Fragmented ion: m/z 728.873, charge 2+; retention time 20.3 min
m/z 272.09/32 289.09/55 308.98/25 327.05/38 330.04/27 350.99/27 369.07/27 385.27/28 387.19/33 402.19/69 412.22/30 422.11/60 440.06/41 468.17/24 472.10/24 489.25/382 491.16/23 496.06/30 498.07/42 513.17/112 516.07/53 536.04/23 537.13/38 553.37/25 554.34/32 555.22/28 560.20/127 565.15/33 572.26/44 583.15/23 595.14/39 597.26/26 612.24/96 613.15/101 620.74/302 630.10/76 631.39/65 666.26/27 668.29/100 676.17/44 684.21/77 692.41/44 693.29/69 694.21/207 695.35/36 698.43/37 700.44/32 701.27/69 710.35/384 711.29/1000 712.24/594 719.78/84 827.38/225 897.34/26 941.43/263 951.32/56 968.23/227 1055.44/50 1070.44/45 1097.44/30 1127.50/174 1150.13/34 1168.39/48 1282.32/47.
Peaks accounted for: 272.09 y2-NH3, 289.09 y2, 330.04 b3, 369.07 b4-H2O, 387.19 b4, 402.19 y3, 472.10 y4-NH3, 489.25 y4, 498.07 b5-H2O, 516.07 b5, 560.20 y5, 612.24 b6-H2O, 613.15 b6-NH3, 620.74 y12(2+), 630.10 b6, 631.39 y6, 701.27 a7, 710.35 y7-H2O, 711.29 b7-H2O or y7-NH3, 719.78 precursor-H2O(2+), 827.38 y8, 897.34 b9, 941.43 y9, 951.32 b10-NH3, 968.23 b10, 1055.44 b11, 1070.44 y10, 1127.50 y11, 1168.39 b12
Best match: SELGENVPAASINR
Confidence in the match: 99%
Alternative assignments: none in contention
Modifications: none; Molecular formula: C60H101N19O23; Calculated monoisotopic mass: 1455.7318 Da; Matched intensity: 66%; Precursor neutral mass: 1455.731 Da; Cleavage: one end was not made by the enzyme; Residues the ladder does not order: S1-E2, V7-P8, N13-R14

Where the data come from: The study's record names Halobacterium salinarum and Homo sapiens. Sample details: strain: NRC-1; material: gas vesicle-depleted cell lysate; medium: complex Halobacterium medium with trace metals (CM+). Enzymatic digestion was performed using trypsin. Acquired on LTQ Orbitrap with CID. Expect fragment mass errors of up to 0.5 m/z.